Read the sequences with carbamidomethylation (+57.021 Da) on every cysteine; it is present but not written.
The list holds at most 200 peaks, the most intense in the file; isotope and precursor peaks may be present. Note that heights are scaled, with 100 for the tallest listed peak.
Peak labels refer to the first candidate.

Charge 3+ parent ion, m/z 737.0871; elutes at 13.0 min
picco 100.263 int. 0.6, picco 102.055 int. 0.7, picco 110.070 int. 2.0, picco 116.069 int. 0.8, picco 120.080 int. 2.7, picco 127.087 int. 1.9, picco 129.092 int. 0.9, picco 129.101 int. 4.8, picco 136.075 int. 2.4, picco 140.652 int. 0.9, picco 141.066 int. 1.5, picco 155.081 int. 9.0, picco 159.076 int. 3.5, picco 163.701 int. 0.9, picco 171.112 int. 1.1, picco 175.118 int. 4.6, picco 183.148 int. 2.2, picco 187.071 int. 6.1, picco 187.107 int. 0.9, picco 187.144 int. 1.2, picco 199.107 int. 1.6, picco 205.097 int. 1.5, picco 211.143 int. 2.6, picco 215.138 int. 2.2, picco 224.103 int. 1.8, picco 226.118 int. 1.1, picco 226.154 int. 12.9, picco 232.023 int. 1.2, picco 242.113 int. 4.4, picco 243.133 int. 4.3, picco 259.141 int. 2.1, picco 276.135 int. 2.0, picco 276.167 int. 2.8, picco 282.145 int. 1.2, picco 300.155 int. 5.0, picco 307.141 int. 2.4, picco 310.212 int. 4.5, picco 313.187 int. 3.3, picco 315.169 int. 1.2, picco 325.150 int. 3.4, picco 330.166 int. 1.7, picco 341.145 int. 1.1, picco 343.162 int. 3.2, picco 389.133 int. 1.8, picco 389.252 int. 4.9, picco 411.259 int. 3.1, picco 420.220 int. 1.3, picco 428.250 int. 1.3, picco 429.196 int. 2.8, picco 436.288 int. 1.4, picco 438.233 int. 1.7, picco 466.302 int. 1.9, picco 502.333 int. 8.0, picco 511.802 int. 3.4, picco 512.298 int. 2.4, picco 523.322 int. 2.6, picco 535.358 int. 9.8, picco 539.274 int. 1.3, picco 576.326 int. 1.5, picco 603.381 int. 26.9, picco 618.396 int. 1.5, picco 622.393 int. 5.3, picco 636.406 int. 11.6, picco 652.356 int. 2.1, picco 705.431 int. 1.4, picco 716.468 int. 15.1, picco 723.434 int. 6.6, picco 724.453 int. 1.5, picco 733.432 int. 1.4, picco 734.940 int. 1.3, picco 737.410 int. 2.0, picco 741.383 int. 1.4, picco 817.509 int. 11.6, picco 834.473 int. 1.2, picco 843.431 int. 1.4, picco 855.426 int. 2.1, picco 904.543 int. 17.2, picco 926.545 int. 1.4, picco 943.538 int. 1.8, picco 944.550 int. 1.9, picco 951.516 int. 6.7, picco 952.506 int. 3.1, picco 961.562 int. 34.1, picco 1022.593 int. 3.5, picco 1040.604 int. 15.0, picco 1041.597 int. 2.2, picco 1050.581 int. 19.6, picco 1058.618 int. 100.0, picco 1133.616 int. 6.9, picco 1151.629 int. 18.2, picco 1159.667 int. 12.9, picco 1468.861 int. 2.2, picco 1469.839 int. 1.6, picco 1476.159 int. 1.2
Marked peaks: 102.055 [immonium E] | 127.087 [internal PG-CO] | 155.081 [internal PG] | 159.076 [a2] | 171.112 [internal TP-CO] | 175.118 [y1] | 183.148 [internal PL-CO] | 187.071 [b2] | 187.144 [internal TL-CO] | 199.107 [internal TP] | 211.143 [internal PL] | 215.138 [internal TL] | 224.103 [internal PGS-H2O] | 226.154 [internal PK] | 242.113 [internal PGS] | 243.133 [internal EL] | 259.141 [y2-NH3] | 276.167 [y2] | 282.145 [b3-H2O] | 300.155 [b3] | 310.212 [internal PLV] | 313.187 [internal SPK] | 330.166 [internal LES] | 343.162 [internal TPGS] | 389.252 [y3] | 411.259 [internal PLVT] | 429.196 [b4] | 436.288 [internal PKPL] | 502.333 [y4] | 535.358 [internal PKPLV] | 576.326 [b11++] | 603.381 [y5] | 636.406 [internal PKPLVT] | 716.468 [y6] | 734.940 [y14++] | 741.383 [b7] | 817.509 [y7] | 904.543 [y8] | 944.550 [y9-NH3] | 951.516 [b9] | 961.562 [y9] | 1022.593 [a10] | 1040.604 [y10-H2O] | 1050.581 [b10] | 1058.618 [y10] | 1133.616 [b11-H2O] | 1151.629 [b11] | 1159.667 [y11] | 1468.861 [y14]
Proposed sequence: GELESPKPLVTPGSTLTLLTR
Assignment confidence: near certain
Modifications: none; Elemental formula: C98H169N25O32; Bonds covered: 16 of 20; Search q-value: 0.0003; Observed mass: 2208.239 Da

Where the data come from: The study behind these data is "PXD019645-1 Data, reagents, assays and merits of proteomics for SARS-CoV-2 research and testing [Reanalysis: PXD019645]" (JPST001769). Protease: trypsin. The measurements were made on Orbitrap Fusion Lumos.